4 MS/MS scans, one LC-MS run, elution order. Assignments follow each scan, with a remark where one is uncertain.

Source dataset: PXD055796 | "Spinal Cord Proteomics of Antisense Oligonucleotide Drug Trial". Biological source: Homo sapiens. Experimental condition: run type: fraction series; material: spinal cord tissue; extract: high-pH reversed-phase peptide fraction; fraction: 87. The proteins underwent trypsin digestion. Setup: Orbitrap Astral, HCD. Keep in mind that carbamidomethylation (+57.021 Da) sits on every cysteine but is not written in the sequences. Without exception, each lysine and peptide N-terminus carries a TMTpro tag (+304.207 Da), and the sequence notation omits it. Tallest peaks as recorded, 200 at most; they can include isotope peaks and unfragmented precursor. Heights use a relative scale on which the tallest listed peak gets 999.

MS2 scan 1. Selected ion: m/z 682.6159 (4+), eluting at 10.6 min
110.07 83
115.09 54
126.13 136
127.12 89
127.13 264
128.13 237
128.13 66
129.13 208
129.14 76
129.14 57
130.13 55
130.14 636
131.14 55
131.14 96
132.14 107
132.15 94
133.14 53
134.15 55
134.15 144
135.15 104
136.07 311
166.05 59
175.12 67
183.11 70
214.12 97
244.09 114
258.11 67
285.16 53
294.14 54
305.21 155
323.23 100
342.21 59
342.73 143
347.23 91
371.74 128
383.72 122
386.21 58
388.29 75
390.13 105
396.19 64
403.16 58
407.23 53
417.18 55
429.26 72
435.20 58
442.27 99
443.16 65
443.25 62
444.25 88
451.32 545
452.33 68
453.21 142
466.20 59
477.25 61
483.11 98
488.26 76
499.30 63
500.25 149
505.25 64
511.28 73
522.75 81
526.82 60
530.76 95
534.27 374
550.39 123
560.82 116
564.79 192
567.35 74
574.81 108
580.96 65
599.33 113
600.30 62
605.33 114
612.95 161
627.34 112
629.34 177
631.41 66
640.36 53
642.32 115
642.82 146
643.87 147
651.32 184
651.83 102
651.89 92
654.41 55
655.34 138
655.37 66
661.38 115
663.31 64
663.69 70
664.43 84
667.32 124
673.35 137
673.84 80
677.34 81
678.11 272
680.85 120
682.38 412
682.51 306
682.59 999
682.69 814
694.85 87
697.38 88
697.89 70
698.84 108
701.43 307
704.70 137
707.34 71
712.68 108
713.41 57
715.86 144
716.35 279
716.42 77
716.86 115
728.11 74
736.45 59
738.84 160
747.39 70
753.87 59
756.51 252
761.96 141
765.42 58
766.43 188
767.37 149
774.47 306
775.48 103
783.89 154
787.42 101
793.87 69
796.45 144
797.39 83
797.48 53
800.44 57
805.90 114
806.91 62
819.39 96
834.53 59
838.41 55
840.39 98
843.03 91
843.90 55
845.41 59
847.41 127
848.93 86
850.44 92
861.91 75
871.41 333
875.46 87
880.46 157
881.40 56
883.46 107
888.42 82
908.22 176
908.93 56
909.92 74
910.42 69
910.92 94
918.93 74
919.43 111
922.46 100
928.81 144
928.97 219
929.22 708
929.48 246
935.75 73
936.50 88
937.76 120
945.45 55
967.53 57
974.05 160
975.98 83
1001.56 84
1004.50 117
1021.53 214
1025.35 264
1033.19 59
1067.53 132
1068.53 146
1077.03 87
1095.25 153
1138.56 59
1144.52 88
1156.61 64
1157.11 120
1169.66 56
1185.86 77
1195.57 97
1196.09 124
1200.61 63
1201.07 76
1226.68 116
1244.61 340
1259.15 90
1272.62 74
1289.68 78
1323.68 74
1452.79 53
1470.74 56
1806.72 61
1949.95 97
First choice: DEM[Oxidation]ARHLQEYQDLLNVK at M+1
Reliability: 0.80
Explained peaks: immonium H at 110.07 | reporter ion at 126.13 | reporter ion at 127.12 | reporter ion at 127.13 | reporter ion at 128.13 | reporter ion at 128.13 | reporter ion at 129.13 | reporter ion at 129.14 | reporter ion at 129.14 | reporter ion at 130.13 | reporter ion at 130.14 | reporter ion at 131.14 | reporter ion at 131.14 | reporter ion at 132.14 | reporter ion at 132.15 | reporter ion at 133.14 | reporter ion at 134.15 | reporter ion at 134.15 | reporter ion at 135.15 | immonium Y at 136.07 | cleaved tag at 305.21 | y1 at 451.32 | b6²⁺ at 530.76 | y2 at 550.39 | y7²⁺ at 567.35 | b12³⁺ at 612.95 | y8-NH3²⁺ at 640.36 | b8-H2O²⁺ at 642.32 | b8-NH3²⁺ at 642.82 | y3 at 664.43 | precursor-NH3⁴⁺ at 678.11 | b9-NH3²⁺ at 707.34 | y9²⁺ at 713.41 | b9²⁺ at 715.86 | b4 at 767.37 | b10²⁺ at 797.39 | b12-H2O²⁺ at 909.92 | b12-H2O²⁺ 13C at 910.42 | b12-H2O²⁺ 13C2 at 910.92 | b12²⁺ at 918.93 | b12²⁺ 13C at 919.43 | b16²⁺ at 1138.56 | b13 at 1949.95

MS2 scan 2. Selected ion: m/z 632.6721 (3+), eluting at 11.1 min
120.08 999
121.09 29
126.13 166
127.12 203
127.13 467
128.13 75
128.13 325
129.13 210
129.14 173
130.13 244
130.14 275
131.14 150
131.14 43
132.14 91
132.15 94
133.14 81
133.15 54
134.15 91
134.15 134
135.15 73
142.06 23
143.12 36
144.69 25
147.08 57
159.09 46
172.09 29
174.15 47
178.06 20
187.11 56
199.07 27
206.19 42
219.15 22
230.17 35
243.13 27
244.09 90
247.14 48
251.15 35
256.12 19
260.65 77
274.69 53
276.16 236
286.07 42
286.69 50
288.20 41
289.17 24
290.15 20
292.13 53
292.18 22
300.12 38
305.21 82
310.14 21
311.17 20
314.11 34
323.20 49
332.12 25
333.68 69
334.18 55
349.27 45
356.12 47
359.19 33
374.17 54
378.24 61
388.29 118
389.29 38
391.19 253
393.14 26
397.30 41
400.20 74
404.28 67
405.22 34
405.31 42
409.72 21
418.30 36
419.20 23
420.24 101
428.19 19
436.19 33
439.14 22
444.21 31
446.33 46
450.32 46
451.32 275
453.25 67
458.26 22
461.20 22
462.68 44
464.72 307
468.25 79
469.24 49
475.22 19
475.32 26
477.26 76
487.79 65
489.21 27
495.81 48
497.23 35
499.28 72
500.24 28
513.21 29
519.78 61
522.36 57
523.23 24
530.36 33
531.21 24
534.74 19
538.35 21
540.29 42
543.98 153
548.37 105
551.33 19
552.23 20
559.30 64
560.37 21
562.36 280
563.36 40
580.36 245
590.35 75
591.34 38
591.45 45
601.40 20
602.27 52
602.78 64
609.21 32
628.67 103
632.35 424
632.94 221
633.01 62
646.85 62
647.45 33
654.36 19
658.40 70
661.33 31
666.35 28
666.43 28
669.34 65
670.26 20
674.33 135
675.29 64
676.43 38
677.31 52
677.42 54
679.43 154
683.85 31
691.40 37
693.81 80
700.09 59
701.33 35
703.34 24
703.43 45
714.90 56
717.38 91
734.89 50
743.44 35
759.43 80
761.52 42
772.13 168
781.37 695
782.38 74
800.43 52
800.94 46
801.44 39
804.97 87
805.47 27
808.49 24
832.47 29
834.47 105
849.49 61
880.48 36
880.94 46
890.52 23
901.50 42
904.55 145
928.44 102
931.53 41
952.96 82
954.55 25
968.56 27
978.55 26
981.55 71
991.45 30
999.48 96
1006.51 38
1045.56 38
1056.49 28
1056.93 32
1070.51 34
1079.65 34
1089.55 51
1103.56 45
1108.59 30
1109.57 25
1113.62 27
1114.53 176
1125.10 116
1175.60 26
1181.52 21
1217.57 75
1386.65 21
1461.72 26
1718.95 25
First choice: VM[Oxidation]DDFAAFVEK
Reliability: 0.99
Explained intensity: 42%
Order taken from the database: M2-D3
Explained peaks: immonium F at 120.08 | reporter ion at 126.13 | reporter ion at 127.12 | reporter ion at 127.13 | reporter ion at 128.13 | reporter ion at 128.13 | reporter ion at 129.13 | reporter ion at 129.14 | reporter ion at 130.13 | reporter ion at 130.14 | reporter ion at 131.14 | reporter ion at 131.14 | reporter ion at 132.14 | reporter ion at 132.15 | reporter ion at 133.14 | reporter ion at 133.15 | reporter ion at 134.15 | reporter ion at 134.15 | reporter ion at 135.15 | internal-FAA at 290.15 | cleaved tag at 305.21 | b1 at 404.28 | y1 at 451.32 | y2-H2O at 562.36 | y2-H2O 13C at 563.36 | y2 at 580.36 | b3 at 666.35 | y3 at 679.43 | b4-CH4SO at 717.38 | b4 at 781.37 | b4 13C at 782.38 | y4-H2O at 808.49 | b5 at 928.44 | y6 at 968.56 | b6 at 999.48 | b7-CH4SO at 1006.51 | b7 at 1070.51 | b8 at 1217.57

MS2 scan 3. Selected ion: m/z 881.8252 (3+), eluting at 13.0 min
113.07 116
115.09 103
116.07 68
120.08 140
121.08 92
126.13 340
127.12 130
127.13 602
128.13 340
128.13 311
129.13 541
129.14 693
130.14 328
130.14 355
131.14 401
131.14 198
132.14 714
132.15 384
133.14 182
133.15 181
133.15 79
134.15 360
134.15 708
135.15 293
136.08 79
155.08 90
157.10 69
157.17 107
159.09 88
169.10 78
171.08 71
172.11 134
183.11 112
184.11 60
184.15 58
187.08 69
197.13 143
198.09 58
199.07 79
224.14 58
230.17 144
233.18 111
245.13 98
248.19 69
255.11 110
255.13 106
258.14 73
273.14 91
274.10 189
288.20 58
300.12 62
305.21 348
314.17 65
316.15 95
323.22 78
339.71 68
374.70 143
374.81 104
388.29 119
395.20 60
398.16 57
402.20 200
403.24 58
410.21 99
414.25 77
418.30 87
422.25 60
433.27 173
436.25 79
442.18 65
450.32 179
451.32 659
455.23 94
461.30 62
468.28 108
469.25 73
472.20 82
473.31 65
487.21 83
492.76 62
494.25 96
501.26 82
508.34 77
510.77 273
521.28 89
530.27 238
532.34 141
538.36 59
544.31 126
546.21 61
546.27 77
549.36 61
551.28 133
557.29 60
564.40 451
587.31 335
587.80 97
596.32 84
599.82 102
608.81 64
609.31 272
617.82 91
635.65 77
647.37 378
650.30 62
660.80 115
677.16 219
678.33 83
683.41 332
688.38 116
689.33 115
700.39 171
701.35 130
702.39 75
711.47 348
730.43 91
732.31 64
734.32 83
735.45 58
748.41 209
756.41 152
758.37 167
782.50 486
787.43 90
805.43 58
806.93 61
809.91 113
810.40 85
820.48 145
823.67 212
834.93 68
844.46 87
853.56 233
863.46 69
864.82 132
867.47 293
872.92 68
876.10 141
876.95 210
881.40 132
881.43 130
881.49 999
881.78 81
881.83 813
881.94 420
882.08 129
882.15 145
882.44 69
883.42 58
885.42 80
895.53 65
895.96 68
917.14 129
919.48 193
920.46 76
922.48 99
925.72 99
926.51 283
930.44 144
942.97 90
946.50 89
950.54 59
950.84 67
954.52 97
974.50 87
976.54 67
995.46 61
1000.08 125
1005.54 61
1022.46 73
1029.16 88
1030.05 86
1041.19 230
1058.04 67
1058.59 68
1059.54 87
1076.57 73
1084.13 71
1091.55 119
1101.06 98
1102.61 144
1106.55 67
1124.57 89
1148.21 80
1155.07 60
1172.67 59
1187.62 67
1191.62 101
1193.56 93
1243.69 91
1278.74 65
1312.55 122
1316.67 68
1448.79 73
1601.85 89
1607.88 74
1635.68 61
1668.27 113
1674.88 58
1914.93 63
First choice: QVDTGNTGR[Deamidated]VLASDAAAFLK
Reliability: 0.90
Explained intensity: 43%
Order taken from the database: T7-R9, V10-A15
Explained peaks: immonium F at 120.08 | reporter ion at 126.13 | reporter ion at 127.12 | reporter ion at 127.13 | reporter ion at 128.13 | reporter ion at 128.13 | reporter ion at 129.13 | reporter ion at 129.14 | reporter ion at 130.14 | reporter ion at 130.14 | reporter ion at 131.14 | reporter ion at 131.14 | reporter ion at 132.14 | reporter ion at 132.15 | reporter ion at 133.14 | reporter ion at 133.15 | reporter ion at 133.15 | reporter ion at 134.15 | reporter ion at 134.15 | reporter ion at 135.15 | internal-DTG at 274.10 | cleaved tag at 305.21 | internal-VDT at 316.15 | b1 at 433.27 | y1 at 451.32 | b2 at 532.34 | y2 at 564.40 | b9-H2O²⁺ at 608.81 | b9-NH3²⁺ at 609.31 | b9²⁺ at 617.82 | b3 at 647.37 | y3 at 711.47 | b4 at 748.41 | y4 at 782.50 | b5-H2O at 787.43 | b5 at 805.43 | y5 at 853.56 | precursor³⁺ at 881.83 | precursor³⁺ 13C at 882.15 | b15²⁺ at 895.96 | b6 at 919.48 | b16-H2O²⁺ at 922.48 | b8-H2O at 1059.54 | b10-NH3 at 1316.67

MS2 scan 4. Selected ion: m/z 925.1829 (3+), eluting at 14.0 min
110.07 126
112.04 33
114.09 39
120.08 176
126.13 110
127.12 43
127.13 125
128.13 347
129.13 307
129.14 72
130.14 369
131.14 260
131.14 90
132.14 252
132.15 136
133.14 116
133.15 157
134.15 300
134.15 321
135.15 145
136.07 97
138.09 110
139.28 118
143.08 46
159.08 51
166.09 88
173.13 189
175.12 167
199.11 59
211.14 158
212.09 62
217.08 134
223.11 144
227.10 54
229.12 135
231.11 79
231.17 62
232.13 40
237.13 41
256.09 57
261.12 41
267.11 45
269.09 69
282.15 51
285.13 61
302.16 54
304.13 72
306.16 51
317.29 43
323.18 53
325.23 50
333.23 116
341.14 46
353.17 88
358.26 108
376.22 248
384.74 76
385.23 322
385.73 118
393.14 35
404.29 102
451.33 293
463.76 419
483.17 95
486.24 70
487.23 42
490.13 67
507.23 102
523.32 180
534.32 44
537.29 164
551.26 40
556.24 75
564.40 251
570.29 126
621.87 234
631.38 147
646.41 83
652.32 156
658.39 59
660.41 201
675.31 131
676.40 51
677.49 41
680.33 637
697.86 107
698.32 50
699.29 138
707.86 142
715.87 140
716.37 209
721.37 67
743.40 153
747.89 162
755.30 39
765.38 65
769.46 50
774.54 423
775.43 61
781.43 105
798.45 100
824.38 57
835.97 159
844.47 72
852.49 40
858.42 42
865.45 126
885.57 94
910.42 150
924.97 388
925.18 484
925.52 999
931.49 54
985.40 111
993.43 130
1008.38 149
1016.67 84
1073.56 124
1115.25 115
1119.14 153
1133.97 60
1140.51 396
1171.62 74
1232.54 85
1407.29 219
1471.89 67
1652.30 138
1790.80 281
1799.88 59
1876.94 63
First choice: ALGNHEFDNGVEGLIEPLLK
Reliability: 0.90
Explained intensity: 36%
Order taken from the database: A1-G3, H5-E6, D8-N9, V11-L14, I15-E16
Explained peaks: immonium H at 110.07 | immonium F at 120.08 | reporter ion at 126.13 | reporter ion at 127.12 | reporter ion at 127.13 | reporter ion at 128.13 | reporter ion at 129.13 | reporter ion at 129.14 | reporter ion at 130.14 | reporter ion at 131.14 | reporter ion at 131.14 | reporter ion at 132.14 | reporter ion at 132.15 | reporter ion at 133.14 | reporter ion at 133.15 | reporter ion at 134.15 | reporter ion at 134.15 | reporter ion at 135.15 | y1 at 451.33 | b6²⁺ at 463.76 | b7²⁺ at 537.29 | y2 at 564.40 | b4 at 660.41 | y3 at 677.49 | b10²⁺ at 680.33 | y17³⁺ at 743.40 | y4 at 774.54 | y5-H2O at 885.57 | y6 at 1016.67 | b7 at 1073.56 | y11 at 1471.89